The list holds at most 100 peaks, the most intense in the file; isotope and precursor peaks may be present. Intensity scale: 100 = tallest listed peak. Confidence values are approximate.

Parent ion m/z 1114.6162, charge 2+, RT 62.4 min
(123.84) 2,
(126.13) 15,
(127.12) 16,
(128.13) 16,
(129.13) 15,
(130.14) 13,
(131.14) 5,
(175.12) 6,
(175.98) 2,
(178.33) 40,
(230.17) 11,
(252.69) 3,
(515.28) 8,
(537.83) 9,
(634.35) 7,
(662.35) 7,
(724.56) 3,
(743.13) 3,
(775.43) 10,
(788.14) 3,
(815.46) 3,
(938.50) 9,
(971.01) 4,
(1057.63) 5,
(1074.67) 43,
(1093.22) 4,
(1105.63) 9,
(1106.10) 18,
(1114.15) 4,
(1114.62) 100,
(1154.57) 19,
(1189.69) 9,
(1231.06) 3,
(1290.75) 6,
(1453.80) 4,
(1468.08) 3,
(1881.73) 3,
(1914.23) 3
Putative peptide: [TMT6plex]-GNNFLYTN[Deamidated]GK[TMT6plex]C[Carbamidomethyl]VILR (99%)
Modified residues: a TMT 6/10/11-plex tag on the N-terminus, deamidation on N8, a TMT 6/10/11-plex tag on K10 and carbamidomethylation on C11; Matched intensity: 82%; Bonds covered: 8 of 14; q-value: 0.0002; From protein: WD repeat-containing protein 1 (WDR1, O75083); Protein positions: 29-43; Protein's organism: Homo sapiens; Precursor neutral mass: 2227.218 Da
Peak assignments:
1114.62 prec++
1074.67 y7
1154.57 b8
1106.10 prec-NH3++
128.13 reporter ion
127.12 reporter ion
129.13 reporter ion
126.13 reporter ion
130.14 reporter ion
230.17 cleaved tag
775.43 b5
537.83 y7++
1189.69 y8
1105.63 prec-H2O++
938.50 b6
515.28 b3
662.35 b4
634.35 a4
175.12 y1
1290.75 y9
131.14 reporter ion
1057.63 y7-NH3
1453.80 y10
971.01 b13++

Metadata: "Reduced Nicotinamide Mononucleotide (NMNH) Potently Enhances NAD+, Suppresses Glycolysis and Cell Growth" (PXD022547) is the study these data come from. Sample organism: Homo sapiens. Recorded for this sample: material: cultured cells. The proteins were cleaved with trypsin. The spectra come from Orbitrap Fusion Lumos, and fragmentation was by HCD.